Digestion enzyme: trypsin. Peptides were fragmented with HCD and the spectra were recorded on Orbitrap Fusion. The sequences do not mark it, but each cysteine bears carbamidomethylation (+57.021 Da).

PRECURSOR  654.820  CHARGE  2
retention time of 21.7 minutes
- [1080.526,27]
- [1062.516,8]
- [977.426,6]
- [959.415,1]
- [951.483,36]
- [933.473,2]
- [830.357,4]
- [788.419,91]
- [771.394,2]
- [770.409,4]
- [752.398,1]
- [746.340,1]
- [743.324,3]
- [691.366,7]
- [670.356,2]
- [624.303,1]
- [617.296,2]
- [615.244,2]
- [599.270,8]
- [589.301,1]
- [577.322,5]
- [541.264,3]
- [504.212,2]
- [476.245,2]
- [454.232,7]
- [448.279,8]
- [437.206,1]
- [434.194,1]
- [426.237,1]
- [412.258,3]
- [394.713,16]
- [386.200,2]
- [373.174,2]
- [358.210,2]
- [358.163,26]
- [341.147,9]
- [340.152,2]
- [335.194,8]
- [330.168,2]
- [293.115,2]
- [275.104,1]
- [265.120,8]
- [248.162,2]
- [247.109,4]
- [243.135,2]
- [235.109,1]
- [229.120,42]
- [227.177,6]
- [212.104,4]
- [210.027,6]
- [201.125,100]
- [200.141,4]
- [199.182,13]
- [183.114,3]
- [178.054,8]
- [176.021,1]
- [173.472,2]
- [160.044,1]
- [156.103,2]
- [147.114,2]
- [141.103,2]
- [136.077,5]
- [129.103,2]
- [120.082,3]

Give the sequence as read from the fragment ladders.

The precursor appears at m/z 654.820 with charge 2+; its neutral mass is 1307.625 Da.

In the y series, reading runs from the C-terminus and begins at water plus a proton (19.018):
y1 147.114: +128.096 = K
y2 248.162: +101.048 = T
y3 335.194: +87.032 = S
y4 448.279: +113.085 = L/I
y5 577.322: +129.043 = E
y6 691.366: +114.044 = N
y7 788.419: +97.053 = P
y8 951.483: +163.064 = Y
y9 1080.526: +129.043 = E
From the last y ion up to MH+: 228.11 = tentatively D + L/I, or E + V, or M + P, order unknown

The b-ion series, read from the N-terminus, with a start of 1.007 (one proton):
b2 229.120: +228.113 = tentatively D + L/I, or E + V, or M + P, order unknown
b3 358.163: +129.043 = E

Partial sequence: <228.113>EYPNELSTK. Leu and Ile weigh the same, so both are written L.

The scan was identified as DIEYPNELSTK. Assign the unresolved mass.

The gap of 228.113 is DI, calculated 228.111.
Calculated mass 1307.625 Da; observed 1307.625 Da.

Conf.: almost certain, 99%
Fragment annotation: 201.125 is a2 | 788.419 is y7 | 229.120 is b2 | 951.483 is y8 | 1080.526 is y9 | 358.163 is b3 | 394.713 is y7 2+ | 341.147 is PNE internal | 265.120 is EY-CO internal | 448.279 is y4 | 335.194 is y3 | 1062.516 is y9-H2O | 454.232 is PNEL internal | 691.366 is y6 | 136.077 is imm. Y | 577.322 is y5 | 770.409 is y7-H2O | 212.104 is PN internal | 541.264 is PNELS internal | 933.473 is y8-H2O | 129.103 is y1-H2O | 476.245 is y8 2+ | 248.162 is y2 | 243.135 is IE internal | 147.114 is y1 | 340.152 is b3-H2O | 330.168 is a3 | 504.212 is EYPN internal | 293.115 is EY internal | 771.394 is y7-NH3 | 386.200 is y7-NH3 2+ | 275.104 is EY-H2O internal